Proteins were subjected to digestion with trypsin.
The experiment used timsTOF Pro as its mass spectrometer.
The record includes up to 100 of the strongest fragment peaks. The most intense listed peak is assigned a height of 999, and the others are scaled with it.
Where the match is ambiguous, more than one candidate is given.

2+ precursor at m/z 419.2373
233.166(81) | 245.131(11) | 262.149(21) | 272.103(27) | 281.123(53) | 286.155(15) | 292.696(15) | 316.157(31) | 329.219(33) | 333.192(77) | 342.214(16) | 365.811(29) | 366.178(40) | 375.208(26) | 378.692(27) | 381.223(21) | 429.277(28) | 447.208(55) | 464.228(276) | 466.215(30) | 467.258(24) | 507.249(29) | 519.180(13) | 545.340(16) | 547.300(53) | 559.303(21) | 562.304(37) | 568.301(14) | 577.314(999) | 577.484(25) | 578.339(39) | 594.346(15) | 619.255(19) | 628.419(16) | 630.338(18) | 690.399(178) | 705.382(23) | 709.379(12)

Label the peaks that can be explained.
262.149 (y2 +SR); 333.192 (y3 +A); 464.228 (y4 +M); 577.314 (y5 +L); 690.399 (y6 +I); 316.157 (y3-NH3); 447.208 (y4-NH3); 559.303 (y5-H2O); 233.166 (a2); 245.131 (int LM)

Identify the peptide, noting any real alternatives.
FILMASR [0.99]

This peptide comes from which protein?
Dihydrodipicolinate synthase family protein (BruAb1_2025, Q57AK8), residues 154 to 160.

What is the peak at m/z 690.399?
Ion y6 is the peak at m/z 690.399: the last 6 residues (ILMASR), charge 1+.

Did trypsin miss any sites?
No missed sites.

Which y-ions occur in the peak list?
y2, y3, y4, y5 and y6.